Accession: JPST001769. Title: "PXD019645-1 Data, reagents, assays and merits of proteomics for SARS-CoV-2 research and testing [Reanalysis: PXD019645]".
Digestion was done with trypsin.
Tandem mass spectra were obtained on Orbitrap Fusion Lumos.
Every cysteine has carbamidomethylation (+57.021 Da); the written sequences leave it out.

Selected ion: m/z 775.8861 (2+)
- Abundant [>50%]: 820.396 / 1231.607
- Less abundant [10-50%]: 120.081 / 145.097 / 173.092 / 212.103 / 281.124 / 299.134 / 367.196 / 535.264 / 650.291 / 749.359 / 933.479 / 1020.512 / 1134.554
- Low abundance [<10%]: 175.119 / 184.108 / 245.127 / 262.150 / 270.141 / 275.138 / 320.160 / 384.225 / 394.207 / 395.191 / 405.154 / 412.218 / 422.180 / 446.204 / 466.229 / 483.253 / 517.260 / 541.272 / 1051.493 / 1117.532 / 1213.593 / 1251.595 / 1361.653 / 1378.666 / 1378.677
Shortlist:
* TAFPNSIAVDLCSR: high, 99%
Molecular formula: C66H107N19O22S | Calculated mass: 1549.7559 Da | Mass error: +1.1 ppm | Backbone bonds with an ion: 12 of 13 | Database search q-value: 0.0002
Marked peaks: 175.119: y1, 262.150: y2, 422.180: y3, 535.264: y4, 650.291: y5, 749.359: y6, 820.396: y7, 933.479: y8, 1020.512: y9, 1134.554: y10, 1231.607: y11, 1378.677: y12, 173.092: b2, 320.160: b3, 245.127: y2-NH3, 405.154: y3-NH3, 1117.532: y10-NH3, 1213.593: y11-H2O, 1361.653: y12-NH3, 145.097: a2, 184.108: internal PN-CO, 212.103: internal PN, 281.124: internal PNS-H2O, 299.134: internal PNS, 412.218: internal PNSI, 446.204: internal FPNS, 483.253: internal PNSIA, 120.081: immonium F